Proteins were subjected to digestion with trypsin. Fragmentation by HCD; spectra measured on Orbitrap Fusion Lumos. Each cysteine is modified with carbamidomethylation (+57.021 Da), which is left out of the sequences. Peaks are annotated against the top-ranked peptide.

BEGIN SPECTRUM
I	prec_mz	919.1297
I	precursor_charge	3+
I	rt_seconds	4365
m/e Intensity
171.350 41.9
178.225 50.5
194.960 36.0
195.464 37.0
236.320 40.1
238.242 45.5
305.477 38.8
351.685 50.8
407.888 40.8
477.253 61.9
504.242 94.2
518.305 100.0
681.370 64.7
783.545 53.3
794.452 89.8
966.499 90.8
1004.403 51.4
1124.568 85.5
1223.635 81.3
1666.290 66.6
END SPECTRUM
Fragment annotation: 504.242 -> b5; 518.305 -> y4; 681.370 -> y5; 794.452 -> y6; 966.499 -> y8; 1124.568 -> y10; 1223.635 -> y11
Top hit: IGDAFPDTFAQQQLVSAGDIYPVFR
Confidence: 0.90
Monoisotopic mass: 2754.3653 Da
Precursor error: +0.7 ppm
Explained intensity: 50%
Backbone bonds with an ion: 7 of 24
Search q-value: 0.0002
Observed mass: 2754.367 Da
Order not fixed by the main ion series: I1-F5, P6-L14, S16-A17, G18-D19, P22-R25